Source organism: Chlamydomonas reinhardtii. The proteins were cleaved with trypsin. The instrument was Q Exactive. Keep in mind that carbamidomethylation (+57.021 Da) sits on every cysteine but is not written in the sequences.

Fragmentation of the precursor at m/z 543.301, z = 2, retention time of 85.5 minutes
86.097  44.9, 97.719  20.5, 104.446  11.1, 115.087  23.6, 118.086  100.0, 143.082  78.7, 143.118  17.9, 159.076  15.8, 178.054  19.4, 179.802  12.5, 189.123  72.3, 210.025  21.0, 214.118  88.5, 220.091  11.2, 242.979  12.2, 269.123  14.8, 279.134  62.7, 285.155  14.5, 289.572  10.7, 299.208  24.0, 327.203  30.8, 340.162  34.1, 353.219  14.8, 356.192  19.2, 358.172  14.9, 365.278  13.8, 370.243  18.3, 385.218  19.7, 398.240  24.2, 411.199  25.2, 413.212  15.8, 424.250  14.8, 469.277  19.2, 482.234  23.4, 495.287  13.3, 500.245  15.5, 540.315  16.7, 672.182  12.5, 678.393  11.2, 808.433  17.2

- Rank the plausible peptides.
  AAALAAAAGASAAV [near certain]

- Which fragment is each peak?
  immonium L/I (86.097) | a2 (115.087) | y1 (118.086) | b2 (143.082) | internal-AS (159.076) | y2 (189.123) | b3 (214.118) | internal-AAAA (285.155) | a4 (299.208) | b4 (327.203) | a5 (370.243) | b5 (398.240) | b6 (469.277) | b7 (540.315) | b11-H2O (808.433)

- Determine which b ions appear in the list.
  b2, b3, b4, b5, b6 and b7.

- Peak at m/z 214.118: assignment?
  m/z 214.118 is b3: the first 3 residues (AAA), charge 1+.

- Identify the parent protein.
  Uncharacterized protein (CHLRE_16g650700v5, A0A2K3CST5), residues 870 to 883.

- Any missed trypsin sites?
  It has none.